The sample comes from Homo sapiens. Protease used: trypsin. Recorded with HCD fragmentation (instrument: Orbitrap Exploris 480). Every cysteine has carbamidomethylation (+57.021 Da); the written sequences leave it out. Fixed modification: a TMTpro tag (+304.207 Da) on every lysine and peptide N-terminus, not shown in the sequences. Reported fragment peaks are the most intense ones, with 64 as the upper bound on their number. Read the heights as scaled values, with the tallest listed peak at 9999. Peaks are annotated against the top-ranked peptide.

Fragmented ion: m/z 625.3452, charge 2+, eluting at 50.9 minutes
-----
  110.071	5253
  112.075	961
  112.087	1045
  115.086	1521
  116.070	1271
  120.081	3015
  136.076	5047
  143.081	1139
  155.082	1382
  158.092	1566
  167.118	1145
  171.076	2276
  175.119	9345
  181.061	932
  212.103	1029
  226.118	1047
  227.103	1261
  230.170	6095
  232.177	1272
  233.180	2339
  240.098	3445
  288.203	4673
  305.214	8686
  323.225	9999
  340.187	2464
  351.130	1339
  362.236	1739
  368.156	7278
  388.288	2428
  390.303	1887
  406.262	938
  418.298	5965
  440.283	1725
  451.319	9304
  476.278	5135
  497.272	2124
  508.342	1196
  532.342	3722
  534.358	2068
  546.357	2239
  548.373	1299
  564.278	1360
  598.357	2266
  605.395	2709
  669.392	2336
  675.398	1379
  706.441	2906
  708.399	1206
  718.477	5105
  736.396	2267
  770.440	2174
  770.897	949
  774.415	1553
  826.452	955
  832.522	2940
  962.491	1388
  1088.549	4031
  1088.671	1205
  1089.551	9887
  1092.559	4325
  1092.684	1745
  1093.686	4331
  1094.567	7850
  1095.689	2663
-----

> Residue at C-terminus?
Arginine, written R.

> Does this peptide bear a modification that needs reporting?
No reportable modification.

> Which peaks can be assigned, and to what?
y1	175.119
tag ion	305.214
b2	476.278
Imm-Y	136.076
y2	288.203
b4	736.396
y4-NH3	497.272
b1	362.236
y1-NH3	158.092
y6	774.415
b6	962.491
a4	708.399
Imm-R-NH3	112.087

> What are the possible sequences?
1) GNPYPELR	very high, 98%